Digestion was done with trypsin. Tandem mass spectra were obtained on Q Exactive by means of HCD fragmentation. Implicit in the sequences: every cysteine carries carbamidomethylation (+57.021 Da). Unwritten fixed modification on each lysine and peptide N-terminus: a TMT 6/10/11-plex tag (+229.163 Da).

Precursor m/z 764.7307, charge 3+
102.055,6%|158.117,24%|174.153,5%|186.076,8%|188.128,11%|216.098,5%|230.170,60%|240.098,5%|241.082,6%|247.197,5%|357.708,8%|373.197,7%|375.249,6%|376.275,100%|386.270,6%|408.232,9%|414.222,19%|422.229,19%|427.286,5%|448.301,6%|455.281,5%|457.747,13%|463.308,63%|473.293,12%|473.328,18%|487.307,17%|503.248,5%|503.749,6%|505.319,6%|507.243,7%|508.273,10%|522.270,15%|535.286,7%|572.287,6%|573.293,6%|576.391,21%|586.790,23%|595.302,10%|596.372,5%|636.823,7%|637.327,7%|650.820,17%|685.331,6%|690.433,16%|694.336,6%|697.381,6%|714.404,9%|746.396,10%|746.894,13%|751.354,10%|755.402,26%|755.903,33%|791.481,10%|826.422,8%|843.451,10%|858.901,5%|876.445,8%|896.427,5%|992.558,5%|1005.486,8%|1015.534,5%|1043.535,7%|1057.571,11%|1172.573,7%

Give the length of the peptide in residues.
A total of 16 residues.

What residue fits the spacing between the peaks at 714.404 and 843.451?
The observed gap, 129.047, agrees with the residue mass of glutamate (E), 129.043.

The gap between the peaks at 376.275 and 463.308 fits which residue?
Gap 87.033: serine (S), residue mass 87.032.

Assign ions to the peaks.
ion	m/z
y1 +K	376.275
y2 +S	463.308
y3 +L	576.391
y4 +N	690.433
y5 +T	791.481
y7 +SN	992.558
b1 +R	386.270
b4 +QAE	714.404
b4²⁺	357.708
b5 +E	843.451
b5²⁺	422.229
b6²⁺ +A	457.747
b7 +E	1043.535
b7²⁺	522.270
b8 +E	1172.573
b8²⁺	586.790
b9²⁺ +Q	650.820
b10²⁺ +S	694.336
b11²⁺ +N	751.354
b13²⁺ +TN	858.901
b4-NH3	697.381
b5-NH3	826.422
b10-H2O²⁺	685.331
a7	1015.534
int. QS	216.098
imm(E)	102.055
whole tag	230.170

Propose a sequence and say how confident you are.
RQAEEAEEQSNTNLSK
Assignment confidence: 99%
Close rivals: none close

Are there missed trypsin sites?
1, after R1.

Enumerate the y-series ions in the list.
y1, y2, y3, y4, y5 and y7.